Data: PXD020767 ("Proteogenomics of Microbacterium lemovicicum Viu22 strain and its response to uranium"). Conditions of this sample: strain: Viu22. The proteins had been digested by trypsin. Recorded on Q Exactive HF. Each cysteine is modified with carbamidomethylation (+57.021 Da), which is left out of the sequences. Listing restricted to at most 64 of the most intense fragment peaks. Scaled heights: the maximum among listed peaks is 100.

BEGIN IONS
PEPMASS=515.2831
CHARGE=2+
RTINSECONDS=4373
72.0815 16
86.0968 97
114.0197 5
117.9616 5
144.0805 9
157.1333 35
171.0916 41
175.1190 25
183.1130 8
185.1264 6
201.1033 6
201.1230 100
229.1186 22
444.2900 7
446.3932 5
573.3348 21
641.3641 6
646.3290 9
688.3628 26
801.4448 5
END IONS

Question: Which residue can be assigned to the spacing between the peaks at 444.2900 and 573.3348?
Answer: A difference of 129.0448 is observed; it matches glutamate (E), residue mass 129.0426.

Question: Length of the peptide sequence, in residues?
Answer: The peptide is 9 residues long.

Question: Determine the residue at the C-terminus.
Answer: Arginine, R.

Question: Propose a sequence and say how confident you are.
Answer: DLLDEGVIR
Probability: 99%

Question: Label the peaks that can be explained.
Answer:
175.1190: y1
444.2900: y4
573.3348: y5
688.3628: y6
801.4448: y7
229.1186: b2
201.1230: a2
72.0815: imm. V
86.0968: imm. L/I

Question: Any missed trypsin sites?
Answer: Zero.

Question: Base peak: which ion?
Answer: m/z 201.1230: a2, the first 2 residues (DL), charge 1+, minus CO.